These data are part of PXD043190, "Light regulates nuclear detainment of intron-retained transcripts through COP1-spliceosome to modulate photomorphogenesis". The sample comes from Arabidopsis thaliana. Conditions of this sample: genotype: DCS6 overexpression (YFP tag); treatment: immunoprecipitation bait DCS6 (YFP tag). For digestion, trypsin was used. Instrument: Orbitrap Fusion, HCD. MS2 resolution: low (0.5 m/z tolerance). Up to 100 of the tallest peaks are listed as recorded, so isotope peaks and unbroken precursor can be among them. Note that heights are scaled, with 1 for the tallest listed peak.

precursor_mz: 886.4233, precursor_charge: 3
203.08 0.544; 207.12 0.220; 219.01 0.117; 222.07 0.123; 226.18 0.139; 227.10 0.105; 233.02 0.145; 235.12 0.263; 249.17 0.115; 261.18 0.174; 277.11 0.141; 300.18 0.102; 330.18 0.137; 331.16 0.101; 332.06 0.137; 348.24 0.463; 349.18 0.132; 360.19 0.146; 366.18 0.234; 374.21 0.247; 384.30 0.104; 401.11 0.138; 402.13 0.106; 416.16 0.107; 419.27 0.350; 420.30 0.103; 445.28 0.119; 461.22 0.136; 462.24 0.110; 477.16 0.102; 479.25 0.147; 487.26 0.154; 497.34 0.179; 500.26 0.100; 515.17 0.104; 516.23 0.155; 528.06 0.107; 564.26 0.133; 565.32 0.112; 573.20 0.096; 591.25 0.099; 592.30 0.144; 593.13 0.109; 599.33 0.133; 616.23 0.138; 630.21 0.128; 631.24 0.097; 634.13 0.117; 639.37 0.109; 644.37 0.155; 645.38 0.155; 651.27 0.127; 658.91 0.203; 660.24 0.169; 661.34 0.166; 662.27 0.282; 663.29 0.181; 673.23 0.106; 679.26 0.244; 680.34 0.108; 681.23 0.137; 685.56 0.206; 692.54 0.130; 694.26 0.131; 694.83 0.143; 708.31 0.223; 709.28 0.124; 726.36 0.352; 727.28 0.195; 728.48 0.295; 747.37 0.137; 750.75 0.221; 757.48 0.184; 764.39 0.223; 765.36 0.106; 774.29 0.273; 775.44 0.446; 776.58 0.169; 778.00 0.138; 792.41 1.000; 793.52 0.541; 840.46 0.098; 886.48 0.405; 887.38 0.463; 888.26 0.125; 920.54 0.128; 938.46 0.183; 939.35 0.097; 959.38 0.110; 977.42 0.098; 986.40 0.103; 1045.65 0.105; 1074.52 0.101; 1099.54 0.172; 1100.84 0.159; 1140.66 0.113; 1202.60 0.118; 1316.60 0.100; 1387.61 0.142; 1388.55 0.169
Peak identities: 203.08 y2 +AL, 366.18 y3 +Y, 479.25 y4 +L, 1140.66 y11, 419.27 b4, 516.23 b5 +P, 679.26 b6 +Y, 792.41 b7 +L, 1074.52 b10 +PQG, 1202.60 b12 +GA, 1316.60 b14 +GG, 658.91 b14 2+, 330.18 b3-H2O, 348.24 b3 or y3-H2O, 420.30 b4 iso1, 680.34 b6 iso1
Possible peptides:
#1 SLM[Oxidation]APYLPQGGAGGGGSPYSEGGALYAL, probable, 90%
Modifications: oxidation on M3 | Bonds covered: 11 of 27 | Precursor neutral mass: 2656.248 Da | Specificity: one end was not made by the enzyme | Order not fixed by the main ion series: S1-A4, P8-G10, G11-A12, G15-S17, P18-A24, A27-L28